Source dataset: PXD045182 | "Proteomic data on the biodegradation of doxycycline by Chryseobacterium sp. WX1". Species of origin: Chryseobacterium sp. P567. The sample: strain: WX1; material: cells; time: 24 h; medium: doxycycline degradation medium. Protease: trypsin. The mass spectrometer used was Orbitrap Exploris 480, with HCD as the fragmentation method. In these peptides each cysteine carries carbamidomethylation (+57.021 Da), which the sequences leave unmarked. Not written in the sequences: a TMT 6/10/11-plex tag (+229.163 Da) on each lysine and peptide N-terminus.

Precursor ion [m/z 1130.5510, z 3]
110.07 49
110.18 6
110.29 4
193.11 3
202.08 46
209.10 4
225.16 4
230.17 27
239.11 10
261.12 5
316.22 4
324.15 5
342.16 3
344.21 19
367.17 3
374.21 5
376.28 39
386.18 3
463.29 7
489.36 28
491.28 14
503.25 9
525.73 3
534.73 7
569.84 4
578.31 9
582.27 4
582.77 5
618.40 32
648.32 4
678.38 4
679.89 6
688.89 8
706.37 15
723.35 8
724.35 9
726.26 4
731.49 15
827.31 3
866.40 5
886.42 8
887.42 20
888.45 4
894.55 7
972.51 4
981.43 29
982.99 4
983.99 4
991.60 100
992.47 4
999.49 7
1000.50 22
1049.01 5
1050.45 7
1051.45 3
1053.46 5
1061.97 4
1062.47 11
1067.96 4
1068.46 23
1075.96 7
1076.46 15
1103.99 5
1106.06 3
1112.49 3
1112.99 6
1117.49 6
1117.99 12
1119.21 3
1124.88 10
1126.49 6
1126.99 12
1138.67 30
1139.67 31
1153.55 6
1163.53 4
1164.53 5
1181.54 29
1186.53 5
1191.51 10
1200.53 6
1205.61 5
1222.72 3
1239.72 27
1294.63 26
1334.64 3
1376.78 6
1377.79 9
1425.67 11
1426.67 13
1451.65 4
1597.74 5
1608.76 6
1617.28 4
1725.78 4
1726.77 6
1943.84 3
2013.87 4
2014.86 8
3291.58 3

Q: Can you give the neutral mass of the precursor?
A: It comes to 3388.631 Da, via (m/z − 1.00728) × 3.

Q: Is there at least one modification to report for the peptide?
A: No, nothing to report.

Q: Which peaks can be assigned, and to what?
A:
* 376.28 = y1 +K
* 489.36 = y2 +I
* 618.40 = y3 +E
* 731.49 = y4 +I
* 894.55 = y5 +Y
* 991.60 = y6 +P
* 1138.67 = y7 +F
* 569.84 = y7++
* 1239.72 = y8 +T
* 1376.78 = y9 +H
* 688.89 = y9++
* 982.99 = y15++
* 344.21 = b1 +N
* 491.28 = b2 +F
* 578.31 = b3 +S
* 706.37 = b4 +Q
* 866.40 = b5 +C
* 981.43 = b6 +D
* 1068.46 = b7 +S
* 1181.54 = b8 +L
* 1294.63 = b9 +L
* 1425.67 = b10 +M
* 1725.78 = b13 +GNE
* 2013.87 = b16 +CGA
* 1075.96 = b17++ +H
* 1126.49 = b18++ +T
* 679.89 = y9-H2O++
* 888.45 = y13-H2O++
* 1050.45 = b7-H2O
* 1163.53 = b8-H2O
* 1164.53 = b8-NH3
* 1117.49 = b18-H2O++
* 1117.99 = b18-NH3++
* 1191.51 = b19-NH3++
* 316.22 = a1
* 463.29 = a2
* 678.38 = a4
* 1153.55 = a8
* 1124.88 = precursor-NH3+++
* 209.10 = internal AH
* 239.11 = internal HT
* 261.12 = internal PY
* 367.17 = internal GAHT
* 374.21 = internal PYI
* 386.18 = internal HTF
* 503.25 = internal PYIE
* 110.07 = immonium H
* 230.17 = cleaved tag
* 1076.46 = b17++ M+1
* 1126.99 = b18++ M+1
* 1139.67 = y7 M+1
* 1377.79 = y9 M+1
* 1426.67 = b10 M+1
* 1726.77 = b13 M+1
* 2014.86 = b16 M+1

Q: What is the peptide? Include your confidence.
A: NFSQCDSLLMGNECGAHTFPYIEIK
P(correct): 99%

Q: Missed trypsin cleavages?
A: Missed cleavages: none.